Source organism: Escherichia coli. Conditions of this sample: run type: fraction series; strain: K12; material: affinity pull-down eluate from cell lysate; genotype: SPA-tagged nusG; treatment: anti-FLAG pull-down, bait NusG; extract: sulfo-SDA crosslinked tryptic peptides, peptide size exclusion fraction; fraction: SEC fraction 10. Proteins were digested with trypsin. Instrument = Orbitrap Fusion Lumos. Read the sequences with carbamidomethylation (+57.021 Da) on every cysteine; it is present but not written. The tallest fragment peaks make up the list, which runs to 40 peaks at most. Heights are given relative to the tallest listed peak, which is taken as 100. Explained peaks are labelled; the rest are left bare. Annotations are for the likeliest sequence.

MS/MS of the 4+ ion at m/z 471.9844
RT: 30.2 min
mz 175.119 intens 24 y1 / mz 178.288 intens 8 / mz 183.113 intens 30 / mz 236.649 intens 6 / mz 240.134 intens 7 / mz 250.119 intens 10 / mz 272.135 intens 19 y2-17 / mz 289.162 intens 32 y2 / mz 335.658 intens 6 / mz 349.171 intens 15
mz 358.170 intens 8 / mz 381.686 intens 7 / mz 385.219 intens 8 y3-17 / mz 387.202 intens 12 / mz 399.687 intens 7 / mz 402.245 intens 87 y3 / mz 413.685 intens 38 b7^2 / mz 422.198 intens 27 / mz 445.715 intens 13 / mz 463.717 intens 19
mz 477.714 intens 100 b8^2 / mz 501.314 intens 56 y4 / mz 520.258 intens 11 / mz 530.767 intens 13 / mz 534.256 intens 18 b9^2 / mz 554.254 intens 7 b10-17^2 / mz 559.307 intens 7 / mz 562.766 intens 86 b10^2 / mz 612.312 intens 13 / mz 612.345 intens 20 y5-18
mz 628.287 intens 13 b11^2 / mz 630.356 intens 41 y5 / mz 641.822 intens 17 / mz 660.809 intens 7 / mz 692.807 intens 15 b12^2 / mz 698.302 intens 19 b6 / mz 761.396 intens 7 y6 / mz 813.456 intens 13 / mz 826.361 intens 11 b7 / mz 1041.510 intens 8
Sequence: GREM(+15.99)AHQQIGMEVLNR (almost certain, 99%)
Precursor error: -0.5 ppm
Matched intensity: 69%
Backbone bonds with an ion: 10 of 15
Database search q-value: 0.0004
Source protein: Translation initiation factor IF-3 (infC, P0A709)
Position in protein: 132-147
Observed mass: 1883.908 Da
Order not shown by the fragments: G1-H6